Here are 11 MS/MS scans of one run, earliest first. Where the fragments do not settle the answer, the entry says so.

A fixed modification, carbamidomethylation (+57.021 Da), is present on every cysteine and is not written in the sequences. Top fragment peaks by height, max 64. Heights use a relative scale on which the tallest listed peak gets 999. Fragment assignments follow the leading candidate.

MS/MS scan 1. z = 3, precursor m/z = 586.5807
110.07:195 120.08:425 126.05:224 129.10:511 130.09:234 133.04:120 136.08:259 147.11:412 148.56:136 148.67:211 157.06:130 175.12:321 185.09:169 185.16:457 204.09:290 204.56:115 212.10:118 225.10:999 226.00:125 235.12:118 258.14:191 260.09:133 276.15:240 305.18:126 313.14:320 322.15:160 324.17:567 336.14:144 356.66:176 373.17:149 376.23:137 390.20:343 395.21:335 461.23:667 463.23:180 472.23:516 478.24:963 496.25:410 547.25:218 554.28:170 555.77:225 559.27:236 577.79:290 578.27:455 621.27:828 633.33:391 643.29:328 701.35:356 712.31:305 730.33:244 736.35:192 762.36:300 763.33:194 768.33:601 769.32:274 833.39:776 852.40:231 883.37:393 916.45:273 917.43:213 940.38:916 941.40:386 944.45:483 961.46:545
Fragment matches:
y1 +K	147.11
y2 +E	276.15
y3 +N	390.20
b2 +SH	225.10
b3 +V	324.17
b4 +A	395.21
b5 +T	496.25
y1-H2O	129.10
y1-NH3	130.09
y2-H2O	258.14
y3-NH3	373.17
b5-H2O	478.24
int. SGD	260.09
imm. H	110.07
imm. F	120.08
imm. C(cam)	133.04
Top hit: SHVATMSSGDFCSNEK isolated at M+1
Confidence: 0.90
Calculated mass: 1755.7192 Da; Bond coverage: 7 of 15

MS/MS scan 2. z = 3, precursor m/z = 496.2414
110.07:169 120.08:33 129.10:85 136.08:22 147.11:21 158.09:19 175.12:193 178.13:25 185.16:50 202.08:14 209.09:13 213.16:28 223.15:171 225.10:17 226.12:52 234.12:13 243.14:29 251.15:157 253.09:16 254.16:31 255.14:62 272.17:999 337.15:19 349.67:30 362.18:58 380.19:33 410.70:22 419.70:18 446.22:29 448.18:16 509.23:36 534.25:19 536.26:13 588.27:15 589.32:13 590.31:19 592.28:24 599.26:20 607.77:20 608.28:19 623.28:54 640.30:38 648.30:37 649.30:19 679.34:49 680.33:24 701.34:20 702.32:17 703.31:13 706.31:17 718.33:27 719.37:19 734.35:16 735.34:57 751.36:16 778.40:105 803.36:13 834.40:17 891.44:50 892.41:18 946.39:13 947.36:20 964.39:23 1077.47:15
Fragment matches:
y1 +R	175.12
y2 +P	272.17
y5 +NFD	648.30
y6 +S	735.34
b2 +HL	251.15
b3 +E	380.19
b4 +E	509.23
b5 +N	623.28
b6 +K	751.36
b7++ +S	419.70
b10++ +NFD	607.77
y1-NH3	158.09
y2-H2O	254.16
y2-NH3	255.14
b3-H2O	362.18
b6-NH3	734.35
b7-H2O++	410.70
b10-NH3++	599.26
a2	223.15
int. SN	202.08
imm. H	110.07
imm. F	120.08
Top hit: HLEENKSNFDPR isolated at M+1
Confidence: 0.99
Calculated mass: 1484.7008 Da; Bond coverage: 8 of 11

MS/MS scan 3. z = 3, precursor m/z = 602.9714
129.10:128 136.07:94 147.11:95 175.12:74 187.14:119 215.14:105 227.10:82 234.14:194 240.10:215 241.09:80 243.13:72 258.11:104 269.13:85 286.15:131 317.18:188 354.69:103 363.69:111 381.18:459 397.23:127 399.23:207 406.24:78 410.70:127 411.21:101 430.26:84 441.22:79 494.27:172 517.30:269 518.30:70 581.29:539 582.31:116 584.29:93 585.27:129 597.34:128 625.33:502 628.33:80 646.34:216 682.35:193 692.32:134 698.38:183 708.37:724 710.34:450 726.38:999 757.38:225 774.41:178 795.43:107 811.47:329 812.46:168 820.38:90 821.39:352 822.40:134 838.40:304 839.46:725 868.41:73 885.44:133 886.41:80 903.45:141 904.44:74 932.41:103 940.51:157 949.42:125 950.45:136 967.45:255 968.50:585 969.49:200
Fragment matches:
y1 +K	147.11
y2 +S	234.14
y3 +M(ox)	381.18
y4 +I	494.27
y5 +S	581.29
y6 +E	710.34
y7 +Q	838.40
y8 +E	967.45
b2 +ER	286.15
b3 +I	399.23
b5 +PE	625.33
b6 +T	726.38
b6++	363.69
b7 +L	839.46
b8 +E	968.50
y1-H2O	129.10
y3-CH4SO	317.18
y4-CH4SO	430.26
y5-CH4SO	517.30
y6-CH4SO	646.34
y6-H2O	692.32
y7-H2O	820.38
y7-NH3	821.39
y7-H2O++	410.70
y8-H2O	949.42
b2-NH3	269.13
b6-H2O	708.37
b6-H2O++	354.69
a7	811.47
a8	940.51
parent++	903.45
int. TL-CO	187.14
int. TL	215.14
int. PE	227.10
int. EQ-H2O	240.10
int. LE	243.13
int. EQ	258.11
Top hit: ERIPETLEQESIM(ox)SK isolated at M+1
Confidence: 0.99
Calculated mass: 1804.8877 Da; Bond coverage: 12 of 14

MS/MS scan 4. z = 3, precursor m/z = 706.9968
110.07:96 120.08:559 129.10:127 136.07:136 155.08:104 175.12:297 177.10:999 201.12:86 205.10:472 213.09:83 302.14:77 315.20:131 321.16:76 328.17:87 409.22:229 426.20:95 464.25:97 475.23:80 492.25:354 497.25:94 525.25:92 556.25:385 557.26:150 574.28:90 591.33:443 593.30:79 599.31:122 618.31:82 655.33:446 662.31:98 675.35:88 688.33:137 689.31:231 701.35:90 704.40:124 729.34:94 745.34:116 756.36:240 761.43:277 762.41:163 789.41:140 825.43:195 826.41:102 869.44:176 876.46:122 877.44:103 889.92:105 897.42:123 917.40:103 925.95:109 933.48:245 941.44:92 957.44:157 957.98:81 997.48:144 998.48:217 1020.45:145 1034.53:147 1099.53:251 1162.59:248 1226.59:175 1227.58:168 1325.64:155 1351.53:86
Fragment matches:
y1 +R	175.12
y3 +AY	409.22
y4 +M(ox)	556.25
y5 +V	655.33
y5++	328.17
y7 +GL	825.43
y9 +GD	997.48
y12 +GAT	1226.59
y18++	957.44
b2 +GF	205.10
b7	729.34
b10 +YGA	1020.45
y2-NH3	321.16
y7-CH4SO	761.43
y8-CH4SO	876.46
y9-CH4SO	933.48
y10-CH4SO	1034.53
y12-CH4SO	1162.59
a2	177.10
imm. H	110.07
imm. F	120.08
imm. Y	136.07
y9 M+1	998.48
Top hit: GFATTNHYGATGDGLVM(ox)AYR isolated at M+1
Confidence: 0.99
Calculated mass: 2116.9636 Da; Bond coverage: 10 of 19

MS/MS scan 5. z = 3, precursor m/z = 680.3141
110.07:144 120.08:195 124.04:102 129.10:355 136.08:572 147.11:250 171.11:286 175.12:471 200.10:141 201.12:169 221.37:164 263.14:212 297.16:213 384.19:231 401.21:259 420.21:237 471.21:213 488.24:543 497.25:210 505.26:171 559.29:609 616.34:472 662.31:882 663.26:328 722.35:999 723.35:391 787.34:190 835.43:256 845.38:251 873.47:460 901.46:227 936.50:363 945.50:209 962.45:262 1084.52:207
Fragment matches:
y1 +R	175.12
y3 +PE	401.21
y4 +S	488.24
y5 +A	559.29
y6 +Y	722.35
y7 +L	835.43
b2 +VA	171.11
b8	845.38
y3-NH3	384.19
y4-NH3	471.21
imm. Y	136.08
Top hit: VALQGNM(ox)DPCTLYASPER isolated at M+1
Confidence: 0.75
Lower-ranked matches: VALQGN(deam)M(ox)DPCTLYASPER (confidence 0.10)
A deamidated peptide is hard to tell from a heavier isotope of the unmodified one.

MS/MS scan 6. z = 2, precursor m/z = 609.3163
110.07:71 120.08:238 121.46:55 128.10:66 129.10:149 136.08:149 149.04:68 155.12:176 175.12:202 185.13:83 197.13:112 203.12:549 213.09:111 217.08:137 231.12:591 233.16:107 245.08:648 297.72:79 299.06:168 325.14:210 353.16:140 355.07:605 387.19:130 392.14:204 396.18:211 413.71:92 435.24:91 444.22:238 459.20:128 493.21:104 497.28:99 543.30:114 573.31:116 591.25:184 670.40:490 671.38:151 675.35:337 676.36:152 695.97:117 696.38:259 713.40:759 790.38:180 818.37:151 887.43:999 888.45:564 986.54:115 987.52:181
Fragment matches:
y1 +R	175.12
y6	675.35
y7 +D	790.38
y8 +P	887.43
y8++	444.22
b2 +VM	231.12
a2	203.12
imm. F	120.08
Top hit: VMVPDFNAPAR isolated at M+1
Confidence: 0.90
Calculated mass: 1215.6070 Da; Bond coverage: 5 of 10

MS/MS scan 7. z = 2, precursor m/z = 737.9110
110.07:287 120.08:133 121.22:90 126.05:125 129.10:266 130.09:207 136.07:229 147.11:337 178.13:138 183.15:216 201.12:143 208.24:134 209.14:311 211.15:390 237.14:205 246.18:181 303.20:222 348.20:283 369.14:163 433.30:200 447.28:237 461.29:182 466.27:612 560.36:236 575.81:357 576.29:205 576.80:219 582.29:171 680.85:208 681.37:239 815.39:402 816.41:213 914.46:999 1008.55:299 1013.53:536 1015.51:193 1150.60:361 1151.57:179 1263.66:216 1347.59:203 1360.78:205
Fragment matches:
y1 +K	147.11
y2 +V	246.18
y3 +G	303.20
y4 +Y	466.27
y7 +AYD	815.39
y8 +V	914.46
y9 +V	1013.53
y10 +H	1150.60
y11 +L	1263.66
y12++ +P	680.85
b2 +LP	211.15
b4 +LH	461.29
b5 +V	560.36
b9	1008.55
y1-H2O	129.10
y1-NH3	130.09
a2	183.15
int. HV-CO	209.14
int. HV	237.14
int. PLH	348.20
imm. H	110.07
imm. Y	136.07
Top hit: LPLHVVAYDYGVK isolated at M+1
Confidence: 0.99
Calculated mass: 1472.8028 Da; Bond coverage: 10 of 12

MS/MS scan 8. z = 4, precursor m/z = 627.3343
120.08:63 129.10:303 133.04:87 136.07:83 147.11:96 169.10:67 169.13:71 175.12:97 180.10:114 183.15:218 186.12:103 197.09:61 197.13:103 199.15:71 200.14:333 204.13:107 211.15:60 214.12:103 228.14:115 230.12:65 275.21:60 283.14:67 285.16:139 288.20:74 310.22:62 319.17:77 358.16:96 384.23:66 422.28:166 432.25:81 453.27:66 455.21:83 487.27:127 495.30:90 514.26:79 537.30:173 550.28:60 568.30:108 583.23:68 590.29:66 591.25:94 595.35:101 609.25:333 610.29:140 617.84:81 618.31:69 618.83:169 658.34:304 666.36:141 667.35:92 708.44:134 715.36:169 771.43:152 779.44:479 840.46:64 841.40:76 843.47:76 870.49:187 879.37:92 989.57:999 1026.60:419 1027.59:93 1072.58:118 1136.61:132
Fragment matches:
y1 +K	147.11
y3 +FK	422.28
y4 +D	537.30
y5 +E	666.36
y6 +L	779.44
y8 +PI	989.57
y8++	495.30
y9 +M(ox)	1136.61
b2 +VN	214.12
b6	595.35
b7 +L	708.44
y1-H2O	129.10
b2-NH3	197.09
a2	186.12
int. PILED	568.30
imm. F	120.08
imm. C(cam)	133.04
Top hit: VNGKPVLACSTQ(deam)LM(ox)PILEDFKK isolated at M+1
Confidence: 0.45
Lower-ranked matches: VNGKPVLACSTQLM(ox)PILEDFKK isolated at M+2 (confidence 0.40)
A deamidated peptide is hard to tell from a heavier isotope of the unmodified one.

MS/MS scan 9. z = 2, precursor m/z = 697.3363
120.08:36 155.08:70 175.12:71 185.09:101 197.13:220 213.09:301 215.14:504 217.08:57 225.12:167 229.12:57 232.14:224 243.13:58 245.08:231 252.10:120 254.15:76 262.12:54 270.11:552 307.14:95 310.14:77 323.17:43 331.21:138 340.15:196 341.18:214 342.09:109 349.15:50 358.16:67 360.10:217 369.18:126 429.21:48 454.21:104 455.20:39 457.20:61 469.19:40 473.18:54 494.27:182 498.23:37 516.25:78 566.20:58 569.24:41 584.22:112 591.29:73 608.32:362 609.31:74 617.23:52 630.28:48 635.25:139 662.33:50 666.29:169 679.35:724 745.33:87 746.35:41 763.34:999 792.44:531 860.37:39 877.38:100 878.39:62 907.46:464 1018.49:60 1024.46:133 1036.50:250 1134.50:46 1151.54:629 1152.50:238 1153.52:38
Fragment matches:
y1 +R	175.12
y2 +G	232.14
y3 +V	331.21
y4 +Y	494.27
y5 +N	608.32
y6 +A	679.35
y7 +L	792.44
y8 +D	907.46
y9 +E	1036.50
y10 +D	1151.54
b2 +EL	243.13
b3 +D	358.16
y5-NH3	591.29
y6-NH3	662.33
y9-H2O	1018.49
y10-NH3	1134.50
b2-H2O	225.12
b3-H2O	340.15
b4-H2O	469.19
b5-H2O	584.22
a2	215.14
int. DE-CO	217.08
int. LD	229.12
int. DE	245.08
int. ANY	349.15
Top hit: ELDEDLANYVGR
Confidence: 0.99
Calculated mass: 1392.6521 Da; Precursor error: +4.2 ppm; Bond coverage: 10 of 11

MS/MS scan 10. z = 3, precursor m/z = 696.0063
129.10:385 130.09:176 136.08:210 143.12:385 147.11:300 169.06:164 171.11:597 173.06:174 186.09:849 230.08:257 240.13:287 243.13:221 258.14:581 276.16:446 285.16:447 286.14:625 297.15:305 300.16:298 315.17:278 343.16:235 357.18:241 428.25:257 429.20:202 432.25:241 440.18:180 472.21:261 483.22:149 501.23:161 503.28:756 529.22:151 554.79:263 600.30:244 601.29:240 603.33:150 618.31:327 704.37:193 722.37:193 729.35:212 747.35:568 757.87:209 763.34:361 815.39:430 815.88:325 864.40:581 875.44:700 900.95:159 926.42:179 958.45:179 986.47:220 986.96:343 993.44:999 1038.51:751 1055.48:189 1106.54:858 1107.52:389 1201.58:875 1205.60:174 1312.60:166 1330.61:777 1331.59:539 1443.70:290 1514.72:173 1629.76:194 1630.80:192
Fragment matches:
y1 +K	147.11
y2 +E	276.16
y4 +GV	432.25
y5 +A	503.28
y6 +D	618.31
y7 +E	747.35
y8 +K	875.44
y9 +Y	1038.51
y10 +Y	1201.58
y10++	601.29
y11 +E	1330.61
y12 +L	1443.70
y12++	722.37
y13 +A	1514.72
y13++	757.87
y14 +D	1629.76
y14++	815.39
y18++	986.47
b2 +LG	171.11
b3 +D	286.14
b4 +G	343.16
y1-H2O	129.10
y1-NH3	130.09
y6-H2O	600.30
y7-H2O	729.35
y11-H2O	1312.60
a2	143.12
a3	258.14
a4	315.17
int. GD	173.06
int. GDG	230.08
int. LE	243.13
int. LDA	300.16
int. GLDA	357.18
imm. Y	136.08
Top hit: LGDGLDALEYYKEDAGVEK isolated at M+1
Confidence: 0.99
Calculated mass: 2083.9950 Da; Bond coverage: 17 of 18

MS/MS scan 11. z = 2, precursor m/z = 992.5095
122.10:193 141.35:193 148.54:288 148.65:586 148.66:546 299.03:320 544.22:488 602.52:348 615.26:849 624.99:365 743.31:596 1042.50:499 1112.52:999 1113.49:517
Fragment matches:
b5	544.22
b6 +A	615.26
b7 +Q	743.31
b12	1112.52
Top hit: DSFGHAQLGGAAPIVANMVK isolated at M+1
Confidence: 0.60

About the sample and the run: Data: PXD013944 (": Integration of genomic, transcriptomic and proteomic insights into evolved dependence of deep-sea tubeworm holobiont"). Trophosome proteins extracted, separated by SDS-PAGE, in-gel trypsin digested; LC-MS/MS on LTQ Orbitrap; Mascot search against host and symbiont databases, emPAI quantitation. Sample conditions: organism: Paraescarpia echinospica with endosymbiont; material: trophosome; setting: deep-sea cold seep. The protease here was trypsin. Data were collected on LTQ Orbitrap.